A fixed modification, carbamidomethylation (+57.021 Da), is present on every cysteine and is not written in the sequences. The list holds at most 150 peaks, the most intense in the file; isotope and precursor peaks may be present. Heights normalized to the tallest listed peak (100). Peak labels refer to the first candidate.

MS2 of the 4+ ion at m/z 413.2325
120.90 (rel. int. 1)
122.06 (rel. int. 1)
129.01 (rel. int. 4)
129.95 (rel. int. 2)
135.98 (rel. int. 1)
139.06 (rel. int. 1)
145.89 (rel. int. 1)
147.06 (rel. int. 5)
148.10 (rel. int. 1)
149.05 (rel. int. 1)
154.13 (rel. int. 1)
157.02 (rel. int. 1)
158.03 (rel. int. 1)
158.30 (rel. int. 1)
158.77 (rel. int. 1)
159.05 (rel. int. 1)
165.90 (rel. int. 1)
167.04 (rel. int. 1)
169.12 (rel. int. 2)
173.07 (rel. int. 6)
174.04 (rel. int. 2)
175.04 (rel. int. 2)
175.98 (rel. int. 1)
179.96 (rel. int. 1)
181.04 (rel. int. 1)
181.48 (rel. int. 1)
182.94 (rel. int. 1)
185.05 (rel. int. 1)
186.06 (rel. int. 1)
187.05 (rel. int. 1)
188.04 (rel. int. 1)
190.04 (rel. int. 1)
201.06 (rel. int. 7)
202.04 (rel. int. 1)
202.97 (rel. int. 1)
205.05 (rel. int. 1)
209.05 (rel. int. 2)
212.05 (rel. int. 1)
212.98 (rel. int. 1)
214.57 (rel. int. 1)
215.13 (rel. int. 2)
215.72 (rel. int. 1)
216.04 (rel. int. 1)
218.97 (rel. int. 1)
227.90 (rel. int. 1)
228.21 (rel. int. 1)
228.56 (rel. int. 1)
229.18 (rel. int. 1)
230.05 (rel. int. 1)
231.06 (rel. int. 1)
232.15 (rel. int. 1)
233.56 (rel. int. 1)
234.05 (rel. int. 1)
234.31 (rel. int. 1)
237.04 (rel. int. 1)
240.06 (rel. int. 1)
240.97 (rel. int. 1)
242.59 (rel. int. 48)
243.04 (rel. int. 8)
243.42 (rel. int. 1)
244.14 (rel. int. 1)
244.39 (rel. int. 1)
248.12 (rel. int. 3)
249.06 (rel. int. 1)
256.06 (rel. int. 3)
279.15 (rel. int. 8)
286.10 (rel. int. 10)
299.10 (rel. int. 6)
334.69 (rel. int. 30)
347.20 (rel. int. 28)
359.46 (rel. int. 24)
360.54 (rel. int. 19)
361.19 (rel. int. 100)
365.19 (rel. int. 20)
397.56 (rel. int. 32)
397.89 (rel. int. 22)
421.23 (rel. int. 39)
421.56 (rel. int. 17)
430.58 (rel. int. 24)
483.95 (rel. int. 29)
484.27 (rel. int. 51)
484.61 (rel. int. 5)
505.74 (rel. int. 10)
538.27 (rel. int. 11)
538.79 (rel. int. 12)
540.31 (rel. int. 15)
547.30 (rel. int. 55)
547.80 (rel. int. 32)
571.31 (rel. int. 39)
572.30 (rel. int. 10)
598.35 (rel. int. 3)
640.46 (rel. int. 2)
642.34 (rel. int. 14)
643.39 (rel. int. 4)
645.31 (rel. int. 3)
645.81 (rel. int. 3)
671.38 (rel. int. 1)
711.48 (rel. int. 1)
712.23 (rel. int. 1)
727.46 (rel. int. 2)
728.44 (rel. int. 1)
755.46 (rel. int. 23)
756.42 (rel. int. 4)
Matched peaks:
| m/z | ion |
|---|---|
| 147.06 | y1 |
| 248.12 | y2 |
| 361.19 | y3 |
| 279.15 | y5^2 |
| 484.27 | y12^3 |
| 201.06 | b2 |
| 571.31 | b5 |
| 286.10 | b5^2 |
| 547.30 | b9^2 |
| 365.19 | b9^3 |
| 397.56 | b10^3 |
| 645.31 | b11^2 |
| 430.58 | b11^3 |
| 129.01 | y1-H2O |
| 538.27 | b9-H2O^2 |
| 173.07 | a2 |
| 540.31 | y9^2 or y5-NH3 |
| 572.30 | b5+i |
Best match: TVRVDHRDNPVLTK (0.99)
PTMs: none
Theoretical neutral mass: 1648.9009 Da
Share of listed intensity explained: 49%
Bond coverage: 7 of 13
Residues whose order the peaks leave open: T1-V2, R3-D5, H6-N9

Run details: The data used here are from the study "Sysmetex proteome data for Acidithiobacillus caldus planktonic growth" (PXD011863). Organism(s): Acidithiobacillus caldus. The sample: material: planktonic cells. Proteins were subjected to digestion with trypsin. Which instrument? LTQ Orbitrap Elite. Low-resolution MS/MS; allow 0.5 m/z on fragment masses.